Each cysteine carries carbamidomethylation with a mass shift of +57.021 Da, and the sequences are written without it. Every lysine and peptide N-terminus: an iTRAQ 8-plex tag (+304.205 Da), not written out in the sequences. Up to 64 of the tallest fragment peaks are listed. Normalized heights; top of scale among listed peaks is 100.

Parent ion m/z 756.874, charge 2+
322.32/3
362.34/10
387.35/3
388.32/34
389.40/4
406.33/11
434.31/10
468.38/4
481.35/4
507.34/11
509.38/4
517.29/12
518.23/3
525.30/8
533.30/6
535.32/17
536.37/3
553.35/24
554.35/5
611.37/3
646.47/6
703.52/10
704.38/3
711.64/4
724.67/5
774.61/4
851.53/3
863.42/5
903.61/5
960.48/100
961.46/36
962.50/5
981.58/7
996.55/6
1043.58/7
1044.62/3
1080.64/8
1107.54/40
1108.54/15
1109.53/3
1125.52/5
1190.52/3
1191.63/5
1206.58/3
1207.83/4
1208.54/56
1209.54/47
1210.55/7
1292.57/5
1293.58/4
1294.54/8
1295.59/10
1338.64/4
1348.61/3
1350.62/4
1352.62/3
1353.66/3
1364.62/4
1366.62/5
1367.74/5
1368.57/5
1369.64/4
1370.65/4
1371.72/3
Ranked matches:
#1 TFPCGEEAAAR (confidence 99%)
Modifications: only the fixed ones
Calculated mass: 1511.7345 Da
Share of listed intensity explained: 52%
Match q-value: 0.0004
Ion assignments:
  388.32 y4
  389.40 y4 13C
  406.33 b1
  517.29 y5
  518.23 y5 13C
  525.30 a2
  535.32 b2-H2O
  553.35 b2
  646.47 y6
  703.52 y7
  704.38 y7 13C
  863.42 y8
  960.48 y9
  961.46 y9 13C
  996.55 b6
  1107.54 y10
  1108.54 y10 13C
  1125.52 b7
  1338.64 b10

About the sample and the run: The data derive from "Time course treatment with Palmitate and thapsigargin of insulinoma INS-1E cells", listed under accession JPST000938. Species sampled: Rattus rattus. Sample conditions: material: INS-1E insulinoma cells; strain: INS-1E. Proteins were subjected to digestion with trypsin. Mass spectrometer LTQ Orbitrap Velos, fragmentation CID. The fragment scans are low resolution (about ±0.5 m/z).